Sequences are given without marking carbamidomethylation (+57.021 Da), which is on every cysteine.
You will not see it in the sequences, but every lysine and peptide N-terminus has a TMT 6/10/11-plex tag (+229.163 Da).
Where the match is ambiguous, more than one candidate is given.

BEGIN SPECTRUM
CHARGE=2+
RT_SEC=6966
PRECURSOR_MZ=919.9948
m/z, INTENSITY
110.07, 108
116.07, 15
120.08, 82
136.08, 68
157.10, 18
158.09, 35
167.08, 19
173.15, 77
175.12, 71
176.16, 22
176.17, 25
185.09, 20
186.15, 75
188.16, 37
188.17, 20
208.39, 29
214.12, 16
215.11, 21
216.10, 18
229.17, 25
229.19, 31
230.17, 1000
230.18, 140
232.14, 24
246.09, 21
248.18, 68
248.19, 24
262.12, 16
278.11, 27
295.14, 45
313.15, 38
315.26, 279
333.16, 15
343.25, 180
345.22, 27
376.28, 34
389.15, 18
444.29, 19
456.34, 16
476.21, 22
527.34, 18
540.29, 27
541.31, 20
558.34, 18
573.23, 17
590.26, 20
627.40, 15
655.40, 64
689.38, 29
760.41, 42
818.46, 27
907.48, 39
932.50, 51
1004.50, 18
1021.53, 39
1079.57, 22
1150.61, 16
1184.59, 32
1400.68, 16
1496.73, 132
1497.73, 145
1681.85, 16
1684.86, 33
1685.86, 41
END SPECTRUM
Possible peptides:
1. LPSQYNFAMNVLGR (99%)
Modified residues: only the fixed ones; Formula: C80[13C]4H132N21[15N]O22S; Bonds covered: 12 of 13; Protein's organism: Homo sapiens
Annotated peaks: Imm-F = 120.08; Imm-Y = 136.08; y1-NH3 = 158.09; y1 = 175.12; y2-NH3 = 215.11; tag ion = 230.17; y2 = 232.14; int. PSQ-H2O = 295.14; int. PSQ = 313.15; a1 = 315.26; int. NFA = 333.16; b1 = 343.25; y3 = 345.22; y4 = 444.29; int. PSQY = 476.21; b3 = 527.34; y5-NH3 = 541.31; y5 = 558.34; int. PSQYN = 590.26; a4 = 627.40; b4 = 655.40; y6 = 689.38; y7 = 760.41; b5 = 818.46; y8 = 907.48; b6 = 932.50; y9-NH3 = 1004.50; y9 = 1021.53; b7 = 1079.57; b8 = 1150.61; y10 = 1184.59; y13 = 1496.73; y13 iso1 = 1497.73

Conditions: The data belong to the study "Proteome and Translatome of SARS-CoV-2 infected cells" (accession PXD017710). This one is from Homo sapiens. Sample details: run type: fraction series; material: cells; fraction: 8. The proteins underwent trypsin digestion. Data were collected with HCD fragmentation on Q Exactive HF.